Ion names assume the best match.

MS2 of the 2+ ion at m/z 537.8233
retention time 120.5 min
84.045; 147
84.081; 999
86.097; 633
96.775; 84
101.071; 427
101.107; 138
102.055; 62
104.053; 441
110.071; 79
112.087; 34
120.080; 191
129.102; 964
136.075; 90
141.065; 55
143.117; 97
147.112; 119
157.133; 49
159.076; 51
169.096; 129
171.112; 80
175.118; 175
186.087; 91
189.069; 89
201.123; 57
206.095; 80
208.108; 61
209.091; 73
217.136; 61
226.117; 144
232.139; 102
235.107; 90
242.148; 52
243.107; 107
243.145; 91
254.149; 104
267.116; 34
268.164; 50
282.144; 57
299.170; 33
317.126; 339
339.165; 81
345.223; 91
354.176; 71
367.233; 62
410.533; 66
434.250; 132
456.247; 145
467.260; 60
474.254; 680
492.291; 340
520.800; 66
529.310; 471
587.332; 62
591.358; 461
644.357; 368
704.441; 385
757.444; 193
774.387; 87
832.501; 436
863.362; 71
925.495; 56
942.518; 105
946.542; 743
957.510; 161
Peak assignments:
  175.118 y1
  232.139 y2
  345.223 y3
  492.291 y4
  591.358 y5
  704.441 y6
  832.501 y7
  946.542 y8
  243.145 b2
  226.117 b2-NH3
  354.176 b3-NH3
  467.260 b4-NH3
  101.107 a1
  529.310 p-NH3++
  84.045 Q-NH3 immonium
  84.081 K-NH3 immonium
  86.097 L/I immonium
  101.071 Q immonium
  112.087 R-NH3 immonium
  120.080 F immonium
Rank 1: KNQLVFIGR (prob. 99%)
Mods: none
Elemental formula: C49H83N15O12
Theoretical neutral mass: 1073.6346 Da
Mass error: -2.3 ppm
Intensity explained: 51%
Cleavages seen: 8 of 8
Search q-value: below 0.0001
Observed mass: 1073.632 Da
Residues whose order the peaks leave open: none

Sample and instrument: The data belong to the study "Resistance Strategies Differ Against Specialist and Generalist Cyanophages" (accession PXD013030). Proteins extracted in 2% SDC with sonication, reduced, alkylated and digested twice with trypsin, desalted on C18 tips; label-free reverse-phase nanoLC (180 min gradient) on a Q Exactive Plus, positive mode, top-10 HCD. Sample conditions: organism: Synechococcus; treatment: cyanophage infection. Enzyme: trypsin. Fragmentation was done with HCD.